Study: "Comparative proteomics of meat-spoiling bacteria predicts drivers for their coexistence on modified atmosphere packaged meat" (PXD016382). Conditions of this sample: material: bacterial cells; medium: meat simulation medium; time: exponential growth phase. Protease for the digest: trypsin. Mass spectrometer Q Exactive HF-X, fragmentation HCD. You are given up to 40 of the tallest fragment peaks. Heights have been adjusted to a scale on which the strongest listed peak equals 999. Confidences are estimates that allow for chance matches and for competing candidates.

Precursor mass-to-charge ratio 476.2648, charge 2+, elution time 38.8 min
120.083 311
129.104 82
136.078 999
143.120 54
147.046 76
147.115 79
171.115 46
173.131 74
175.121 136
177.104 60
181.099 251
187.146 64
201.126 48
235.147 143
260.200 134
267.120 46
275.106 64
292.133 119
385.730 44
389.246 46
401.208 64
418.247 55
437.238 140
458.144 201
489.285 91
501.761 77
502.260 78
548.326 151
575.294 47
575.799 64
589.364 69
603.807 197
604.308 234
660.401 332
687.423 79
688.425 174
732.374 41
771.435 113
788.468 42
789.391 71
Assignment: YQASIELK
Certainty: 90%
Molecular formula: C43H70N10O14 | Error: +8.1 ppm | Matched intensity: 42% | Bond coverage: 6 of 7 | Observed mass: 950.515 Da
Identified fragments:
120.083 311 ?
129.104 82 y_1-H2O
136.078 999 Imm-Y
143.120 54 ?
147.046 76 ?
147.115 79 y_1
171.115 46 ?
173.131 74 ?
175.121 136 ?
177.104 60 ?
181.099 251 ?
187.146 64 ?
201.126 48 ?
235.147 143 ?
260.200 134 y_2
267.120 46 ?
275.106 64 b_2-NH3
292.133 119 b_2
385.730 44 y_7-H2O++
389.246 46 y_3
401.208 64 internal ASIE
418.247 55 ?
437.238 140 ?
458.144 201 ?
489.285 91 ?
501.761 77 ?
502.260 78 ?
548.326 151 ?
575.294 47 ?
575.799 64 ?
589.364 69 y_5
603.807 197 ?
604.308 234 ?
660.401 332 y_6
687.423 79 ?
688.425 174 ?
732.374 41 ?
771.435 113 y_7-NH3
788.468 42 y_7
789.391 71 ?